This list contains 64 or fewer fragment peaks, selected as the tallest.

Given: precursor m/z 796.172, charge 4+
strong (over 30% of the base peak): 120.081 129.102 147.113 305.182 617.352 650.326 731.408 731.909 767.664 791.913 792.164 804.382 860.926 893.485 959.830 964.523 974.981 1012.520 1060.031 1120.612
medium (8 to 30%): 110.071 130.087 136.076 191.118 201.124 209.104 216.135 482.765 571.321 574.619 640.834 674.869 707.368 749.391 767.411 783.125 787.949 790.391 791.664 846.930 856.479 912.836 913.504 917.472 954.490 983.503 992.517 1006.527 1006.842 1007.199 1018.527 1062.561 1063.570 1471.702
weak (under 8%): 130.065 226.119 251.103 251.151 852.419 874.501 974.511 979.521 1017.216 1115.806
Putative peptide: DYVRSKIAEYMNHLIDIGVAGFRLDASK (tentative) or DYVRSKIAEYMNHLIDIGVAGFRIDASK (tentative)
Measured neutral mass: 3180.659 Da
Labelled peaks for the first candidate:
y1 147.113
y3 305.182
y8 893.485
y9 964.523
y9++ 482.765
y11 1120.612
y12++ 617.352
y13++ 674.869
y14++ 731.408
y15++ 787.949
y16++ 856.479
y16+++ 571.321
y17++ 913.504
y19+++ 707.368
y27++++ 767.411
b6 749.391
b9 1062.561
b13++ 804.382
b14++ 860.926
b15++ 917.472
b16++ 974.981
b16+++ 650.326
b18++ 1060.031
b25+++ 959.830
b26+++ 983.503
b27+++ 1012.520
y1-H2O 129.102
y1-NH3 130.087
y2-H2O 216.135
b14-NH3++ 852.419
a2 251.103
prec-H2O++++ 791.664
prec-NH3++++ 791.913
internal HL 251.151
immonium H 110.071
immonium F 120.081
immonium Y 136.076
y14++ 13C 731.909
y27++++ 13C 767.664
prec-NH3++++ 13C 792.164
b9 13C 1063.570

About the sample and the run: The sample was prepared from Homo sapiens. Sample conditions: material: stimulated saliva; extract: LysC and trypsin digest; method: nano-LC C18 reversed phase, Q Exactive HF, top12 DDA HCD. Enzyme used for proteolysis: trypsin. These are HCD spectra.